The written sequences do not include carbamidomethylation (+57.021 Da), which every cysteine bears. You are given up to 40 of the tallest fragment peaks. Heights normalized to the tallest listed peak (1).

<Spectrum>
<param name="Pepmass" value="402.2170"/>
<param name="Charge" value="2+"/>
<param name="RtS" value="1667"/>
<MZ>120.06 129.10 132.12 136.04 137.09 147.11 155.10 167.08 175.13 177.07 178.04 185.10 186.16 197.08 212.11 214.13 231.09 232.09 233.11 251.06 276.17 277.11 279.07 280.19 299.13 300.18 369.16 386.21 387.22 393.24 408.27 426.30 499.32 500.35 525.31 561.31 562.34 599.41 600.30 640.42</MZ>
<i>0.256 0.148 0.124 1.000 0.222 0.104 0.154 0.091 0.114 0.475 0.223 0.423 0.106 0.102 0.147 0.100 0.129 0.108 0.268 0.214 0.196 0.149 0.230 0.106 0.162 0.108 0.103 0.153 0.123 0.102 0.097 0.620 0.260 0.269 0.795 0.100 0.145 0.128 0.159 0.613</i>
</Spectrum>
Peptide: YDVGAIR(+10.01) [almost certain]
Elemental formula: C29[13C]6H56N6[15N]4O11 | Backbone bonds with an ion: 5 of 6 | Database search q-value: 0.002 | Measured neutral mass: 802.419 Da | Order not fixed by the main ion series: A5-I6
Fragment annotation:
y5	525.31
y4	426.30
y6	640.42
y1	185.10
b2	279.07
a2	251.06
y3	369.16
precursor-H2O 2+	393.24
y1-H2O	167.08

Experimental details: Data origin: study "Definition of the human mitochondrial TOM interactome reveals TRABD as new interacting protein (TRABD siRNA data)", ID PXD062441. Sample organism: Homo sapiens. The study maps the human mitochondrial TOM complex interactome and identifies TRABD as a new interactor. In this dataset, HEK293 cells were treated with TRABD siRNA or non-targeting siRNA, SILAC labelled, and lysates were mixed to measure the effect of TRABD knockdown on the cellular proteome, in four biological replicates with a label switch. Recorded for this sample: strain: HEK293 Flp-In T-REx; material: whole cell lysate; medium: SILAC DMEM high glucose with 10% dialyzed FBS; time: 72 h after siRNA transfection; silac mix: TRABD siRNA versus non-targeting siRNA. Digestion: trypsin. Instrument = Orbitrap Ascend; fragmentation = HCD. Low-resolution MS/MS; allow 0.5 m/z on fragment masses.